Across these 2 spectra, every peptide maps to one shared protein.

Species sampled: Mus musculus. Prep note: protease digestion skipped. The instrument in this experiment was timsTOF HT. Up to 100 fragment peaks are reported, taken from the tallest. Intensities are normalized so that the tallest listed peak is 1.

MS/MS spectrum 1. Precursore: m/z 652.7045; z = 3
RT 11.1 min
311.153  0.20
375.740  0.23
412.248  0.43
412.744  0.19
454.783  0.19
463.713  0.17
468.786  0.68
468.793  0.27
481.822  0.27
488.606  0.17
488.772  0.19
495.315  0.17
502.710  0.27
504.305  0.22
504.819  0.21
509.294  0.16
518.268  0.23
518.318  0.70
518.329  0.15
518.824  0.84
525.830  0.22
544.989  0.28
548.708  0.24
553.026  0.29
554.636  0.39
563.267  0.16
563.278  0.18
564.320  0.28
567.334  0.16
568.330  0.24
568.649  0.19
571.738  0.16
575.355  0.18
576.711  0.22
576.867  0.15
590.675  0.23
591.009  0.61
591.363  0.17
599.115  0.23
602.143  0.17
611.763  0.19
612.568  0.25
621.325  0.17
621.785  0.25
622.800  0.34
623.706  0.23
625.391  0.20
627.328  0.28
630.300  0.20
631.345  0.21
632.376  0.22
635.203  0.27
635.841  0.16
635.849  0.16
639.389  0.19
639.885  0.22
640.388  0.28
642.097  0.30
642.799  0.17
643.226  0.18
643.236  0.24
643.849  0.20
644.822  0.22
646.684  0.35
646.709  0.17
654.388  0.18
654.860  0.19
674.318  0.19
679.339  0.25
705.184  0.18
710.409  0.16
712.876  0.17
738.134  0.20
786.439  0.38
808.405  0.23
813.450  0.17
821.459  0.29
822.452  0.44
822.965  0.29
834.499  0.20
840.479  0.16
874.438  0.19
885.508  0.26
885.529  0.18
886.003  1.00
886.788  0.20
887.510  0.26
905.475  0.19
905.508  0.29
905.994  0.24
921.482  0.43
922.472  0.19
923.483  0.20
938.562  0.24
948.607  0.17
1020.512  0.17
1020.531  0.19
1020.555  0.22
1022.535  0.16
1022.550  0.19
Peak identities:
  564.320 y5
  679.339 y6 +D
  808.405 y7 +E
  921.482 y8 +L
  1020.531 y9 +V
  635.841 y11^2 +HI
  821.459 y15^2
  885.508 y16^2 +K
  590.675 y16^3
  412.248 b8^2
  468.786 b9^2 +I
  518.318 b10^2 +V
  639.389 b12^2 +LE
  905.508 b17^2
  627.328 y11-NH3^2
  712.876 y13-H2O^2
  646.709 prec-H2O^3
  518.824 b10^2+i
  639.885 b12^2+i
  640.388 b12^2+2i
Hits: {"SVKAKTAHIVLEDGTKMK": "99%"}

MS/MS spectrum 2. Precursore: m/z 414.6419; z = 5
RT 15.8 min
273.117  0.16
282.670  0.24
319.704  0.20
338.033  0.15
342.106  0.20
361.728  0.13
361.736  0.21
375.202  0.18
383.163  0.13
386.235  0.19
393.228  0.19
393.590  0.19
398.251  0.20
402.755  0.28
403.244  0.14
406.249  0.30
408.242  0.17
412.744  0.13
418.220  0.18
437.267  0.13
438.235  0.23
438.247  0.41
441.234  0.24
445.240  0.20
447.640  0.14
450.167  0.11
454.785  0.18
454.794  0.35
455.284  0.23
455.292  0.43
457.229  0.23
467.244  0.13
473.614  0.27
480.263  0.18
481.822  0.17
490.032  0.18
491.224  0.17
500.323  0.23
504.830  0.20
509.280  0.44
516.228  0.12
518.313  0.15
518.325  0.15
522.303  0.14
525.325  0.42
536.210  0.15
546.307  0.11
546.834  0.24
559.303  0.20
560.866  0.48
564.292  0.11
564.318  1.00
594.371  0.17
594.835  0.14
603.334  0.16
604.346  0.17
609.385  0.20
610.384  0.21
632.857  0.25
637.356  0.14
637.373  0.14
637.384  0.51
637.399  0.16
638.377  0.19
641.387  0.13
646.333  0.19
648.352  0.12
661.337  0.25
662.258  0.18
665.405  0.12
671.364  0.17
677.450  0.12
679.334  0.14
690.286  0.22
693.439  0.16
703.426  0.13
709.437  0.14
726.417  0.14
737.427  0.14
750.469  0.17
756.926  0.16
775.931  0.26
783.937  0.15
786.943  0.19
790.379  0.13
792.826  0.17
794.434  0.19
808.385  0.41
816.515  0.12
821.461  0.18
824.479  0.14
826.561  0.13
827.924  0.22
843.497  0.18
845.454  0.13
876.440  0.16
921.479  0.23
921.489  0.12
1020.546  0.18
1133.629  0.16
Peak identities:
  406.249 y3 +KMK
  564.318 y5 +GT
  679.334 y6 +D
  808.385 y7 +E
  921.479 y8 +L
  1020.546 y9 +V
  1133.629 y10 +I
  671.364 y12^2 +AH
  821.461 y15^2 +AKT
  525.325 b10^2
  546.307 y5-H2O
  661.337 y6-H2O
  790.379 y7-H2O
  610.384 b6-NH3
Hits: {"LSVKAKTAHIVLEDGTKMK": "99%"}

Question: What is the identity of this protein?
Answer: Carbamoyl-phosphate synthase [ammonia], mitochondrial (Cps1, Q8C196).

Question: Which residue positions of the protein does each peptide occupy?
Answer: LSVKAKTAHIVLEDGTKMK (39-57), SVKAKTAHIVLEDGTKMK (40-57).

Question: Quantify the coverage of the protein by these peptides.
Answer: A total of 19 of 1500 residues (1%).